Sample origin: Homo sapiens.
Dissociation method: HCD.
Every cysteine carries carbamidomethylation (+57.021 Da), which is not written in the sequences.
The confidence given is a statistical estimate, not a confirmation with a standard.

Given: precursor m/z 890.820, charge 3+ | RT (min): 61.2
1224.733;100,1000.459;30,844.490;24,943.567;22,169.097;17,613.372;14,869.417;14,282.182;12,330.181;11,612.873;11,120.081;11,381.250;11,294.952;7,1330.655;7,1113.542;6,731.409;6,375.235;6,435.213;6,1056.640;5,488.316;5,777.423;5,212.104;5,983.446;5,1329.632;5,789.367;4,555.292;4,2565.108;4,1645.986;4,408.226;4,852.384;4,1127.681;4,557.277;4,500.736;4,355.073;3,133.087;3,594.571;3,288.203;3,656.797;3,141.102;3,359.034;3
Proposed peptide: PNPVFNEAMIFSVPAIVLQDLSLR
ID confidence: 99%
Runners-up: nothing close
Modified residues: none; Intensity explained: 81%; Bonds covered: 15 of 23; Organism: Homo sapiens; Precursor neutral mass: 2669.438 Da; Residues the ladder does not order: P1-N2, P3-V4, N6-A8, F11-V13, Q19-D20, L23-R24
Identified fragments: 1224.733 y(11); 1000.459 b(9); 844.490 y(7); 943.567 y(8); 169.097 internal-PA; 613.372 y(11)++ iso1; 869.417 b(8); 282.182 internal-PAI; 612.873 y(11)++; 120.081 immonium F; 381.250 internal-VPAI; 1113.542 b(10); 731.409 y(6); 375.235 y(3); 1056.640 y(9); 488.316 y(4); 212.104 b(2); 1329.632 b(12)-H2O; 555.292 b(5); 408.226 b(4); 852.384 b(8)-NH3; 1127.681 y(10); 288.203 y(2); 141.102 internal-PA-CO